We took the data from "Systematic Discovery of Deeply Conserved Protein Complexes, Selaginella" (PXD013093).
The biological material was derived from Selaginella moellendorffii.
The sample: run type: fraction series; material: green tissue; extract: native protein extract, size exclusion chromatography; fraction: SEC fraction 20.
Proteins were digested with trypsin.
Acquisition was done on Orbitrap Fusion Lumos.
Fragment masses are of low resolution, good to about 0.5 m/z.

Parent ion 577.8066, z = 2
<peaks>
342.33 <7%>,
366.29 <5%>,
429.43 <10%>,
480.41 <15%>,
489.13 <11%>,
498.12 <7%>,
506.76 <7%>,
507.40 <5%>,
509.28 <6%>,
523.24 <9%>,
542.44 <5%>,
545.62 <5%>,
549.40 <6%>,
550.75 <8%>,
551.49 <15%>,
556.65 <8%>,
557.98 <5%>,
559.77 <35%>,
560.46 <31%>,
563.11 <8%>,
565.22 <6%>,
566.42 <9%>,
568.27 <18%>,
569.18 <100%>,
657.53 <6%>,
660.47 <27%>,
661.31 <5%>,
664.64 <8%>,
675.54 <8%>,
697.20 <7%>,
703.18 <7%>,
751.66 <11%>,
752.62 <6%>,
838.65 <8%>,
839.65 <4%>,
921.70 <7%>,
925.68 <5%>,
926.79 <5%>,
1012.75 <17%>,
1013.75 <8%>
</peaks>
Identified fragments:
y4: 480.41
y5: 551.49
y6: 664.64
y7: 751.66
y8: 838.65
y9: 925.68
y10: 1012.75
y11^2: 542.44
b8: 675.54
b10: 921.70
b8-H2O: 657.53
parent-H2O^2: 569.18
y7+i: 752.62
y8+i: 839.65
y10+i: 1013.75
Candidate: AASSSSIAFVSK, 0.99
Modifications: none | Intensity explained: 47% | Cleavages seen: 9 of 11 | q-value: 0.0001 | Neutral mass: 1153.599 Da